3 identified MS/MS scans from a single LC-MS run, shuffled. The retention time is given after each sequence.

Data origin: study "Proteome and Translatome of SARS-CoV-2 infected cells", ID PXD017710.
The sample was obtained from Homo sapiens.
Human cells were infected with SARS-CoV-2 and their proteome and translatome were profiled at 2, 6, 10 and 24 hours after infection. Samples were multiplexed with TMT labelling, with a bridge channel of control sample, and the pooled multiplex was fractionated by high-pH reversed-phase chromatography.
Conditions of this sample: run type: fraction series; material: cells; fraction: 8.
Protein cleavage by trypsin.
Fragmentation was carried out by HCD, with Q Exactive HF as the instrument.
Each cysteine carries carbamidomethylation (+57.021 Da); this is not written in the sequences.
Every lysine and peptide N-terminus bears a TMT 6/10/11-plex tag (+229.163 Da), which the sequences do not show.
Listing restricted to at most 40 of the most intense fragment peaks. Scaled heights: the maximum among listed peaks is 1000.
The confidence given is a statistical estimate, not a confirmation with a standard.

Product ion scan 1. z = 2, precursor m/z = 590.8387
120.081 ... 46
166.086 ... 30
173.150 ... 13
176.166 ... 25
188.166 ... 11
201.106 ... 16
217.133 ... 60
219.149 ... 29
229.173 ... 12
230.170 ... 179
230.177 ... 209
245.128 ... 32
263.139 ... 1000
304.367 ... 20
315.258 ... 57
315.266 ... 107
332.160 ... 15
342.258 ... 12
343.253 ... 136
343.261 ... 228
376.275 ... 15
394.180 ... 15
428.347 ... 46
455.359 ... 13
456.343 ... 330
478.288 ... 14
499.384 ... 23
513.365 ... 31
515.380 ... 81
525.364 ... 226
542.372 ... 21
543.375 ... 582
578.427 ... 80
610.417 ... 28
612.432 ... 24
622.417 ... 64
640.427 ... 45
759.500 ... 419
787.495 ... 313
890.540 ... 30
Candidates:
- LLSPFMPF [almost certain, 99%]
Labelled peaks:
120.081	imm F
166.086	y1
230.170	whole tag
245.128	y2-H2O
263.139	y2
315.258	a1
332.160	int SPF
343.253	b1
394.180	y3
428.347	a2
456.343	b2
515.380	a3
525.364	b3-H2O
543.375	b3
612.432	a4
622.417	b4-H2O
640.427	b4
759.500	a5
787.495	b5
RT: 128.8 min

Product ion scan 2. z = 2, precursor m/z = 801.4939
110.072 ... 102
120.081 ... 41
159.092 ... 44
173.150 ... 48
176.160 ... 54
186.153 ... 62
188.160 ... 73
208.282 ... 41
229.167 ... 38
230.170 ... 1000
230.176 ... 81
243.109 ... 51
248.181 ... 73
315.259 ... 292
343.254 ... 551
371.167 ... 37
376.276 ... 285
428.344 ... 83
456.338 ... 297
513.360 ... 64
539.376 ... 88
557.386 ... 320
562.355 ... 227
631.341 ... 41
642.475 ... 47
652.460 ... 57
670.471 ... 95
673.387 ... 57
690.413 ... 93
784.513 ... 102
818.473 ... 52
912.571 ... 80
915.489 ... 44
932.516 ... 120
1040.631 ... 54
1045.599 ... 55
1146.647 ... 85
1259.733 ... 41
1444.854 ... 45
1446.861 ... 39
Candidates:
- LITINQQWK [almost certain, 99%]
Labelled peaks:
159.092	imm W
230.170	whole tag
243.109	int NQ
315.259	a1
343.254	b1
371.167	int NQQ
376.276	y1
428.344	a2
456.338	b2
539.376	b3-H2O
557.386	b3
562.355	y2
642.475	a4
652.460	b4-H2O
670.471	b4
673.387	y3-NH3
690.413	y3
784.513	b5
818.473	y4
912.571	b6
915.489	y5-NH3
932.516	y5
1040.631	b7
1045.599	y6
1146.647	y7
1259.733	y8
RT: 94.6 min

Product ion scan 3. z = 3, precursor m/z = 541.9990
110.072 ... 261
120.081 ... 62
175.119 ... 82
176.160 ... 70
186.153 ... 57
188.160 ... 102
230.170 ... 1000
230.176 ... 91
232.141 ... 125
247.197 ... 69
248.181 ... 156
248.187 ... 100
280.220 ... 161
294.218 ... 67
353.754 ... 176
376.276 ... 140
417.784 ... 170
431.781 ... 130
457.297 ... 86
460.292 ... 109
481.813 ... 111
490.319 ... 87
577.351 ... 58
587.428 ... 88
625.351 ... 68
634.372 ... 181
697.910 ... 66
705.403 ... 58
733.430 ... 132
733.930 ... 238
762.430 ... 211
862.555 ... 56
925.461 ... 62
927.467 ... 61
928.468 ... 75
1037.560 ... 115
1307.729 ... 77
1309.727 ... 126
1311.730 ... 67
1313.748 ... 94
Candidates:
- KFQGAGSNK [almost certain, 99%]
Labelled peaks:
120.081	imm F
230.170	whole tag
294.218	b1++
376.276	y1
431.781	b3++
460.292	b4++
490.319	y2
577.351	y3
587.428	b1
634.372	y4
705.403	y5
762.430	y6
862.555	b3
1037.560	y8
RT: 24.6 min